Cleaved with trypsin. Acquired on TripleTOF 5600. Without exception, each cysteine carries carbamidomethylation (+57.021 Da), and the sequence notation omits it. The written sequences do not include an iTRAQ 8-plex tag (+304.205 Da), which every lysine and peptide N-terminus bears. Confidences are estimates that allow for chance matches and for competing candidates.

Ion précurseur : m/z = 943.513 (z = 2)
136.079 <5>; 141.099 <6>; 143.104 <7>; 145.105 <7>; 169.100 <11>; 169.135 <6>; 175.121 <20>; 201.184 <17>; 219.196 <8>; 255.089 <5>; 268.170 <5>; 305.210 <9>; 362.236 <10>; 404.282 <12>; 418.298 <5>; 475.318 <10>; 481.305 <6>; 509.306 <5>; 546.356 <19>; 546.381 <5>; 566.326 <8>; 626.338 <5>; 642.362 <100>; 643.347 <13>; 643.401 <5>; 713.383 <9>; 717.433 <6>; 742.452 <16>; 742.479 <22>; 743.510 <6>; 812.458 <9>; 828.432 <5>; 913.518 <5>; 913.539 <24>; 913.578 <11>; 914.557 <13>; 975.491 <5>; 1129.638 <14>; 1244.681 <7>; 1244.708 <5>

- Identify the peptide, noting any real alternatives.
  {"GFGFVVFADPAVAER": "99%"}

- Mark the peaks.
  175.121 y1 | 642.362 y6 | 828.432 y8 | 975.491 y9 | 362.236 b1 | 509.306 b2 | 566.326 b3 | 713.383 b4 | 812.458 b5 | 1129.638 b8 | 1244.681 b9 | 481.305 a2 | 169.100 int(PA)